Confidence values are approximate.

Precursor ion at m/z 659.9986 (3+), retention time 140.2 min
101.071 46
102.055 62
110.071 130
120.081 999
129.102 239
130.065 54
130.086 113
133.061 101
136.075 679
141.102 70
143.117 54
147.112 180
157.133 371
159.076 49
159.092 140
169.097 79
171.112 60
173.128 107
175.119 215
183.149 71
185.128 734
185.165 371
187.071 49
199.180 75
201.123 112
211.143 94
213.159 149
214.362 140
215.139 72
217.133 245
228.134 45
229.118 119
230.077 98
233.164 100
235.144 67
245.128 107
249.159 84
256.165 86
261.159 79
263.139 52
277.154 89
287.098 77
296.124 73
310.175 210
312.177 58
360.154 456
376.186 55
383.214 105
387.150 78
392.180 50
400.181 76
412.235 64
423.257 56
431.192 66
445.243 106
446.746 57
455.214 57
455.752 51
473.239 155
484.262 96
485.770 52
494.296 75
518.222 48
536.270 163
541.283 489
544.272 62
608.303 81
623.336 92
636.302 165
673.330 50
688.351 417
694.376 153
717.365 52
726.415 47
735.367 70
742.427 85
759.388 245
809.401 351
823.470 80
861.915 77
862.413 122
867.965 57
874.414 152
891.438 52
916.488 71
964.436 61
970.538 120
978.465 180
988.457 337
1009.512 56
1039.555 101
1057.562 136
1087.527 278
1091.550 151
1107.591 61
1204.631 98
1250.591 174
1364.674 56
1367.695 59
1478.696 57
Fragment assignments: [(175.12, "y1"), (312.18, "y2"), (383.21, "y3"), (484.26, "y4"), (541.28, "y5"), (688.35, "y6"), (759.39, "y7"), (874.41, "y8"), (988.46, "y9"), (1087.53, "y10"), (1250.59, "y11"), (1478.70, "y13"), (861.92, "y15²⁺"), (185.13, "b2"), (256.17, "b3"), (673.33, "y12-H2O²⁺"), (157.13, "a2"), (141.10, "internal-AP-CO"), (159.08, "internal-GT"), (169.10, "internal-AP"), (187.07, "internal-DA"), (201.12, "internal-DL-CO"), (217.13, "internal-PF-CO"), (229.12, "internal-DL"), (230.08, "internal-ND"), (235.14, "internal-YV-CO"), (245.13, "internal-PF"), (249.16, "internal-LY-CO"), (263.14, "internal-YV"), (277.15, "internal-LY"), (360.15, "internal-PFD"), (376.19, "internal-FDL"), (392.18, "internal-DLY"), (400.18, "internal-VNDA"), (431.19, "internal-APFD"), (473.24, "internal-PFDL"), (636.30, "internal-PFDLY"), (735.37, "internal-PFDLYV"), (110.07, "Imm-H"), (120.08, "Imm-F"), (136.08, "Imm-Y"), (862.41, "y15²⁺ iso1")]
Putative IDs:
1. LAAPFDLYVNDAFGTAHR (almost certain)
Mods: none
Precursor error: -0.2 ppm
Cleavages seen: 14 of 17
Neutral mass: 1976.974 Da

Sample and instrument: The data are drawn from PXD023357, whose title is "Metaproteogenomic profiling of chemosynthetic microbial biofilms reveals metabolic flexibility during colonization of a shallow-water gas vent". Conditions of this sample: organism: microbial mat metagenome (Epsilon- and Gammaproteobacteria); material: filamentous microbial biofilm; setting: shallow-water marine gas vent, about 3 m depth; extract: total protein, Laemmli buffer and urea, in-gel trypsin digest; method: label-free nanoLC-MS/MS, C18, Q Exactive HF, data-dependent acquisition. Proteolytic enzyme: trypsin.